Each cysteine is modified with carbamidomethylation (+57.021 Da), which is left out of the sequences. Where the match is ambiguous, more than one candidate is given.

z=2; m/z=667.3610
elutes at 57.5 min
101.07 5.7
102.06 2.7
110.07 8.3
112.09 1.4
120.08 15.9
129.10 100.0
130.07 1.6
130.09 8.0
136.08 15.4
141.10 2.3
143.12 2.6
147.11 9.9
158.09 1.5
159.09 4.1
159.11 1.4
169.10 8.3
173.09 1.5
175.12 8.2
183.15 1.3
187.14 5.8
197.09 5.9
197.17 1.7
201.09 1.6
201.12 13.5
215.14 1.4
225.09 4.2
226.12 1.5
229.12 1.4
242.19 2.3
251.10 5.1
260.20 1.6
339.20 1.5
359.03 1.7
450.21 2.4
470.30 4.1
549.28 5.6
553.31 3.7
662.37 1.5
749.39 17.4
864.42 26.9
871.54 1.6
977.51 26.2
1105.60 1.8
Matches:
1. DLKLDSIVMGSR | almost certain
Mods: none | Matched intensity: 34% | Bonds covered: 8 of 11 | Protein: (thale cress) hypothetical protein (AXX17_At3g48390, A0A384LEC5) | Measured neutral mass: 1332.707 Da | Residues whose order the peaks leave open: D1-L2, M9-S11
Explained peaks: y1+ = 175.12, y4+ = 450.21, y5+ = 549.28, y6+ = 662.37, y7+ = 749.39, y8+ = 864.42, y9+ = 977.51, y10+ = 1105.60, y10++ = 553.31, b2+ = 229.12, b4+ = 470.30, y1-NH3+ = 158.09, b3-H2O+ = 339.20, a2+ = 201.12, R-NH3 immonium = 112.09

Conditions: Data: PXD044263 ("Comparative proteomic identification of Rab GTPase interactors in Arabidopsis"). Material from Arabidopsis thaliana was analysed. Experimental condition: strain: Col-0; material: roots; treatment: naphthyl acetic acid; dose: 5 µM; time: 3 days after treatment (17 days growth); medium: 0.3x Murashige and Skoog, 1% sucrose, liquid; extract: anti-GFP co-immunoprecipitation of crosslinked microsomes. Digestion was done with trypsin. Instrument of acquisition: Q Exactive.